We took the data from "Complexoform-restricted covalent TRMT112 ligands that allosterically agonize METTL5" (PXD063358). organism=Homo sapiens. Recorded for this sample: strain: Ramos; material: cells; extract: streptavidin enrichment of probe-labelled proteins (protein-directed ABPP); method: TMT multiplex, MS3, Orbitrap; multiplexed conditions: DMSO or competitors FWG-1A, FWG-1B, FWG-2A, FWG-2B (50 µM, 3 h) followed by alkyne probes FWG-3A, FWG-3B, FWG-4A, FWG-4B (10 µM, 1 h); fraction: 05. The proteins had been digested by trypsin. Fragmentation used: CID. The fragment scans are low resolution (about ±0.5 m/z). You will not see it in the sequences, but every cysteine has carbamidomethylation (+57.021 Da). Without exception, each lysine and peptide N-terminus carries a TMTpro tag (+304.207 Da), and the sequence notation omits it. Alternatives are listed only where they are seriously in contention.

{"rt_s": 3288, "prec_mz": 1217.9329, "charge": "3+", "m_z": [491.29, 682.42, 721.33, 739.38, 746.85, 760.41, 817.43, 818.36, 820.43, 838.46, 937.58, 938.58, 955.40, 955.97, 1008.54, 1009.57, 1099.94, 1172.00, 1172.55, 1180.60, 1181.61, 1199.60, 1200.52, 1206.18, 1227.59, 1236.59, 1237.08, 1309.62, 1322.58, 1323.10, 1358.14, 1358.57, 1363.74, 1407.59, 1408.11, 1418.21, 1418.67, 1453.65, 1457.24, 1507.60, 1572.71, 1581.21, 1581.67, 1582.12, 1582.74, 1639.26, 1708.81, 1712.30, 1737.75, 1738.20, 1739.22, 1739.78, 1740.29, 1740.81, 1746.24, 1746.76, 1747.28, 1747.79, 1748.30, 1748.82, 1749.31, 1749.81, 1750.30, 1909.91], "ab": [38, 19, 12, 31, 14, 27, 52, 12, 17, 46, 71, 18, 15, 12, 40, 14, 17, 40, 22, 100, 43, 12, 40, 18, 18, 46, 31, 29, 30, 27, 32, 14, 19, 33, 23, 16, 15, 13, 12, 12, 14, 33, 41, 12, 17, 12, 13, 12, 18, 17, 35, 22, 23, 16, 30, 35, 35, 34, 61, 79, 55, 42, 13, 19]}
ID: ADFTVVAGDEGSSTTGGSSEENKGPSGSAVSR [confident]
Modified residues: only the fixed ones | Molecular formula: C138[13C]14H245N39[15N]4O60 | Share of listed intensity explained: 57% | From protein: DNA ligase 3 (LIG3, P49916) | Species: Homo sapiens | Measured neutral mass: 3650.777 Da | Order not shown by the fragments: G8-D9, G11-S12, S13-T15, G16-S18, S19-E20, N22-K23, P25-S31
Fragment ions:
m/z 491.29: b2
m/z 682.42: y11++
m/z 721.33: b4-H2O
m/z 739.38: b4
m/z 746.85: y12++
m/z 760.41: y8
m/z 817.43: y9
m/z 818.36: y9 isotope
m/z 820.43: b5-H2O
m/z 838.46: b5
m/z 937.58: b6
m/z 938.58: b6 isotope
m/z 955.40: y17++
m/z 1008.54: b7
m/z 1009.57: b7 isotope
m/z 1099.94: y20++
m/z 1172.00: y22++
m/z 1180.60: b9
m/z 1181.61: b9 isotope
m/z 1227.59: y23-H2O++
m/z 1236.59: y23++
m/z 1309.62: b10
m/z 1322.58: y25++
m/z 1358.14: y26++
m/z 1363.74: y11
m/z 1407.59: y27++
m/z 1418.21: b23++
m/z 1453.65: b12
m/z 1457.24: y28++
m/z 1507.60: y29++
m/z 1572.71: y30-NH3++ or y30-H2O++
m/z 1581.67: y30++
m/z 1639.26: y31++
m/z 1708.81: y14
m/z 1739.22: b31++
m/z 1909.91: y17